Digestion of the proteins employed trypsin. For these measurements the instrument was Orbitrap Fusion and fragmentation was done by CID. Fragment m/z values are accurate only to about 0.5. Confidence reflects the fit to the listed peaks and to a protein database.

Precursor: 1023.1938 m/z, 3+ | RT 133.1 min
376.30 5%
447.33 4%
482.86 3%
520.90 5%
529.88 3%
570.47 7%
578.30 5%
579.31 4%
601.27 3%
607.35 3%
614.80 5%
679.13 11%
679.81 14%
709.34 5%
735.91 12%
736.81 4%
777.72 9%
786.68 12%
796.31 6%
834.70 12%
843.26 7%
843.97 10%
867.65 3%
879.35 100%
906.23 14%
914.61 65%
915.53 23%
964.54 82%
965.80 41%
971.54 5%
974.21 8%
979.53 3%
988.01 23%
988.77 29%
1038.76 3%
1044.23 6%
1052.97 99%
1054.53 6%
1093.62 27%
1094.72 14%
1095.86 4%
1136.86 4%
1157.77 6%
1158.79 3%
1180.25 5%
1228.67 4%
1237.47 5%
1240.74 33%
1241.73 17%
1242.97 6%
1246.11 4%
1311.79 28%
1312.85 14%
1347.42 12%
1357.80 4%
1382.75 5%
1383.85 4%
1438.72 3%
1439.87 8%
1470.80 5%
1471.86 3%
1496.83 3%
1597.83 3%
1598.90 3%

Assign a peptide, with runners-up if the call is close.
[+229.1629]-AYHEQLSVAEITNAAFEPASMMAK[+229.1629] (confidence 99%)

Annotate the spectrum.
y(1) at 376.30 | y(2) at 447.33 | y(3) at 578.30 | y(4) at 709.34 | y(5) at 796.31 | y(6) at 867.65 | y(7) at 964.54 | y(7)(2+) at 482.86 | y(8) at 1093.62 | y(9) at 1240.74 | y(10) at 1311.79 | y(11) at 1382.75 | y(12) at 1496.83 | y(13) at 1597.83 | b(3) at 601.27 | b(6) at 971.54 | b(7)(2+) at 529.88 | b(8) at 1157.77 | b(9) at 1228.67 | b(10) at 1357.80 | b(10)(2+) at 679.81 | b(11) at 1470.80 | b(11)(2+) at 735.91 | b(12)(2+) at 786.68 | b(14)(2+) at 879.35 | b(15)(2+) at 914.61 | b(16)(2+) at 988.01 | b(17)(2+) at 1052.97 | b(19)(2+) at 1136.86 | b(20)(2+) at 1180.25 | b(12)-H2O(2+) at 777.72 | b(13)-H2O(2+) at 834.70 | y(8)+i at 1094.72 | b(8)+i at 1158.79 | y(9)+i at 1241.73 | y(10)+i at 1312.85 | y(11)+i at 1383.85 | b(11)+i at 1471.86 | y(13)+i at 1598.90

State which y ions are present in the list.
y1, y2, y3, y4, y5, y6, y7, y8, y9, y10, y11, y12 and y13.

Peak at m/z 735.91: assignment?
The ion observed at m/z 735.91 is b(11)(2+). It represents the first 11 residues (AYHEQLSVAEI), charge 2+.